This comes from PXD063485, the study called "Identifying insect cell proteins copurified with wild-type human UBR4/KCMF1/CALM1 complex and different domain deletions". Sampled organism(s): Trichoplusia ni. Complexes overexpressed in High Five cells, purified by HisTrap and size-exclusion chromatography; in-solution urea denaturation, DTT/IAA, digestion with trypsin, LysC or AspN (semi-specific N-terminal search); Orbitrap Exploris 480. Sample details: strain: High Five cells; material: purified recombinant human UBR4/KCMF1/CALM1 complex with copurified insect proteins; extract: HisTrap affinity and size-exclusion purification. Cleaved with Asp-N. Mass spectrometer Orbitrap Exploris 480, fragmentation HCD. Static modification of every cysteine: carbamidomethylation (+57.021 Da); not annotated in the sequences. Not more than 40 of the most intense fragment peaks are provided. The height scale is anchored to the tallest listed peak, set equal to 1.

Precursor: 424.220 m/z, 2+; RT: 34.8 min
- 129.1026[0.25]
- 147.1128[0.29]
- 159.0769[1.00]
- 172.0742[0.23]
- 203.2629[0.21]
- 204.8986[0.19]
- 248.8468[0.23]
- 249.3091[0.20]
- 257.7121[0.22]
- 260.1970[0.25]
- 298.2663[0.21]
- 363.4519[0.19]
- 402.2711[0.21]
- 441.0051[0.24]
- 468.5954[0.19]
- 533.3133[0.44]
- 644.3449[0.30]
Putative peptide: DAQMAALK [high]
Modifications: none
Monoisotopic mass: 846.4269 Da
Share of listed intensity explained: 57%
From protein: PHD finger protein 14 isoform X1 (LOC113500783, A0A7E5WAL0)
Location: 394-401
Protein's organism: Trichoplusia ni
Matched peaks: 129.10 is y1-H2O | 147.11 is y1 | 159.08 is a2 | 260.20 is y2 | 402.27 is y4 | 533.31 is y5 | 644.34 is y6-NH3